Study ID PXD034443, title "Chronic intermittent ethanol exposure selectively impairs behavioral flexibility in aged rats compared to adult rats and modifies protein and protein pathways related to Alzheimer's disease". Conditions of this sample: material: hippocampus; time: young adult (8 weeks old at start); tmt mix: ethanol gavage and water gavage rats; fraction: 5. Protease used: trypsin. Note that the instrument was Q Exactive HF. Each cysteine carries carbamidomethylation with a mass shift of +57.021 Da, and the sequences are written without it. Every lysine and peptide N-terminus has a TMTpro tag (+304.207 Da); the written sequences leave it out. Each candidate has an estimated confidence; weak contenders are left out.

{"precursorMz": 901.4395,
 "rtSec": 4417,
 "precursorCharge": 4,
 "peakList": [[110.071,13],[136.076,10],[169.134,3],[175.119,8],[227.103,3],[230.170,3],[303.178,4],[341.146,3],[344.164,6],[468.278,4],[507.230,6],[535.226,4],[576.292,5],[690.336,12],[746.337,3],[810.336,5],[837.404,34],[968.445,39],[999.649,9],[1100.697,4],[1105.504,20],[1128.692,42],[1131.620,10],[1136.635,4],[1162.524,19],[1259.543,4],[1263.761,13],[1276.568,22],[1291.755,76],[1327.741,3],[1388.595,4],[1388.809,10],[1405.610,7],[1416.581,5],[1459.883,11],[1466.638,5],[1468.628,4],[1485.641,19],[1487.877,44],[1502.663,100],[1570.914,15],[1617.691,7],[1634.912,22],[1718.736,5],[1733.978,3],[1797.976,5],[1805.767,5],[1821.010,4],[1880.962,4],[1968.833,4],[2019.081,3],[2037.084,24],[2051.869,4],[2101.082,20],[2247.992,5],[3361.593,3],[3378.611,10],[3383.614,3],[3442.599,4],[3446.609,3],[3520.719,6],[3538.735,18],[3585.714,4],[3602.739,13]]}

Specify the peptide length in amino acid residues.
24 amino acid residues.

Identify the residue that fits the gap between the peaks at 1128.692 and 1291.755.
The observed gap, 163.063, agrees with the residue mass of tyrosine (Y), 163.063.

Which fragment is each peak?
  175.119 y1
  303.178 y2
  576.292 y4
  690.336 y5
  837.404 y6
  968.445 y7
  1105.504 y8
  1162.524 y9
  1276.568 y10
  1405.610 y11
  1502.663 y12
  1617.691 y13
  1718.736 y14
  1805.767 y15
  1968.833 y16
  468.278 b1
  999.649 b3
  1128.692 b4
  1291.755 b5
  1388.809 b6
  1487.877 b7
  1634.912 b8
  1797.976 b9
  2101.082 b12
  1259.543 y10-NH3
  1388.595 y11-NH3
  1485.641 y12-NH3
  2051.869 y17-CH4SO
  2247.992 y19-CH4SO
  1570.914 b8-CH4SO
  1733.978 b9-CH4SO
  1821.010 b10-CH4SO
  2037.084 b12-CH4SO
  1100.697 a4
  1263.761 a5
  1459.883 a7
  3602.739 parent
  227.103 internal-PE
  341.146 internal-PEN
  344.164 internal-PVM(+15.99)
  507.230 internal-YPVM(+15.99)
  535.226 internal-PENGH
  110.071 immonium H
  136.076 immonium Y

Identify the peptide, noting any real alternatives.
1. YKVEYPVM(+15.99)YSTDPENGHMFNCIQR	99%

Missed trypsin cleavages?
missed=1; after K2.

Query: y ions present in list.
y1, y2, y4, y5, y6, y7, y8, y9, y10, y11, y12, y13, y14, y15 and y16.

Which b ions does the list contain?
b1, b3, b4, b5, b6, b7, b8, b9 and b12.

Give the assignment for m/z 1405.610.
The peak at m/z 1405.610 is y11: the last 11 residues (ENGHMFNCIQR), charge 1+.